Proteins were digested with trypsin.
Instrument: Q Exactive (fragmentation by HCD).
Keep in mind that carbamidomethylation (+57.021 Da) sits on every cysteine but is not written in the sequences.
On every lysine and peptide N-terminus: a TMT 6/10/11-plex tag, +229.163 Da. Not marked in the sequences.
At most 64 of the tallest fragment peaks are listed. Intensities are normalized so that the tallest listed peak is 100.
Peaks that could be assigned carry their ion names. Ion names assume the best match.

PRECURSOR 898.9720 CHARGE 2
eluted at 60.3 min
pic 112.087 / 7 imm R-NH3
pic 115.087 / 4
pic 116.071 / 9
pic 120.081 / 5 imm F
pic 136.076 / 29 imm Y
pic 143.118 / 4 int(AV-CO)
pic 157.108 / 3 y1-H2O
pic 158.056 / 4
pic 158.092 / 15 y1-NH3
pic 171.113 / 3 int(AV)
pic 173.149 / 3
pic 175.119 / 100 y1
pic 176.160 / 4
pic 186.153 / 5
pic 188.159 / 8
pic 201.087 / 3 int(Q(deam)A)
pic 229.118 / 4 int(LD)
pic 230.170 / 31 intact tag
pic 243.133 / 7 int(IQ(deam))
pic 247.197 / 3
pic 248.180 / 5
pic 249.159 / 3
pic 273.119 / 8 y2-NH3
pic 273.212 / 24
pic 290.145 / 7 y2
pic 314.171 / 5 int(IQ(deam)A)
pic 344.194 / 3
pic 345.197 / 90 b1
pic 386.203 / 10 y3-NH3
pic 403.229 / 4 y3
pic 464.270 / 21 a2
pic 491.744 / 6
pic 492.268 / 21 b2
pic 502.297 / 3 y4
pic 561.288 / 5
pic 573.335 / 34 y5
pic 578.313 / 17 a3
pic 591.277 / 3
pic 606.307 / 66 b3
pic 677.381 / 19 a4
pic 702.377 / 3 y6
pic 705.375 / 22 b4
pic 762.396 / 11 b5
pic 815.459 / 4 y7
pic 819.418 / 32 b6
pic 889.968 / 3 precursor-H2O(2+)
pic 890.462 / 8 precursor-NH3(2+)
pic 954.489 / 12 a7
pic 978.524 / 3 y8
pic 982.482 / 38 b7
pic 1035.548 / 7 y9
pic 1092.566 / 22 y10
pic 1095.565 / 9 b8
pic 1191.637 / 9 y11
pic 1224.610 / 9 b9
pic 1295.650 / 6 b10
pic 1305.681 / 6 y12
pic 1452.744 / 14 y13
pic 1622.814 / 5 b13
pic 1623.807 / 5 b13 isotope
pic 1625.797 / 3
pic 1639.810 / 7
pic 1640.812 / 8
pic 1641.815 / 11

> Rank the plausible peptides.
DFNVGGYIQ(deam)AVLDR, 99%